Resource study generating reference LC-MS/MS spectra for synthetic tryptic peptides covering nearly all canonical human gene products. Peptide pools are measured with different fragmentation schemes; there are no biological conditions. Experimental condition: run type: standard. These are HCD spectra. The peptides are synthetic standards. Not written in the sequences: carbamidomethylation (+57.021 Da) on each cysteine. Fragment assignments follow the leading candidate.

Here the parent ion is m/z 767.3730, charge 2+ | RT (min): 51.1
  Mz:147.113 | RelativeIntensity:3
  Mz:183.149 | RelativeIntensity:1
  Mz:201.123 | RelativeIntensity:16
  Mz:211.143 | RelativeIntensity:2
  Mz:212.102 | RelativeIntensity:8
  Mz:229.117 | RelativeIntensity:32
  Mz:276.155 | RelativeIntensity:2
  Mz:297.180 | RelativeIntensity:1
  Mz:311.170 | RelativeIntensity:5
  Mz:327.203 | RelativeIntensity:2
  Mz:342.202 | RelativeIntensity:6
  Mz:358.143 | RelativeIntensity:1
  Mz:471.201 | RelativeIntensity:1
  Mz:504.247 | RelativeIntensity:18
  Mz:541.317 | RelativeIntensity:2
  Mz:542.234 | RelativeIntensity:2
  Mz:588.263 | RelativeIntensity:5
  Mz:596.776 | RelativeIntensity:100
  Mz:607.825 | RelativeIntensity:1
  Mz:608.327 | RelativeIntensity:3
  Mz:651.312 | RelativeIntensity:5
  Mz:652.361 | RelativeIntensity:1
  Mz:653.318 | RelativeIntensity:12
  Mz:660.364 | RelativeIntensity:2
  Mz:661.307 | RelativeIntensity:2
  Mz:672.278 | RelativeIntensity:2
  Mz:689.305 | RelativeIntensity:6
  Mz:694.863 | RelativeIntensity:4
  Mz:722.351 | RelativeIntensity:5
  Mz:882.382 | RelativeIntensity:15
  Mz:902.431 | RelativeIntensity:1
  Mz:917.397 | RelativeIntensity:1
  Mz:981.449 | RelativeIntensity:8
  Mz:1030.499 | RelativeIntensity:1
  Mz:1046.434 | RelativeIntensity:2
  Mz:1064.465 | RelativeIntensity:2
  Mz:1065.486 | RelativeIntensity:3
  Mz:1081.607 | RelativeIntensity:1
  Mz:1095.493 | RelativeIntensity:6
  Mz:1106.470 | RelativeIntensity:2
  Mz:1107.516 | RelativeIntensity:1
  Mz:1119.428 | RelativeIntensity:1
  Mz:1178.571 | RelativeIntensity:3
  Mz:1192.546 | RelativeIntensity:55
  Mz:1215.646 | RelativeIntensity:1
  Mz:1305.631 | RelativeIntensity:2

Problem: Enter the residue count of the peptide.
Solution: It contains 13 residues.

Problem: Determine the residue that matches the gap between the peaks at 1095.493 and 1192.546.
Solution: The gap comes to 97.053. The residue that fits is proline (P), residue mass 97.053.

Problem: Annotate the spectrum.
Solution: 147.11 y1 +K | 276.16 y2 +E | 504.25 y4 +PM | 651.31 y5 +F | 722.35 y6 +A | 882.38 y7 +C | 981.45 y8 +V | 1095.49 y9 +N | 1192.55 y10 +P | 596.78 y10++ | 1305.63 y11 +L | 653.32 y11++ | 229.12 b2 +DL | 342.20 b3 +L | 652.36 b6 +PNV | 1030.50 b9 +CAF | 588.26 y10-NH3++ | 201.12 a2 | 183.15 LP-CO internal | 211.14 LP internal | 212.10 PN internal | 311.17 PNV internal | 358.14 PME internal | 471.20 PNVC internal | 542.23 PNVCA internal | 689.31 PNVCAF internal

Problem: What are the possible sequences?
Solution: DLLPNVCAFPMEK
Certainty: 0.99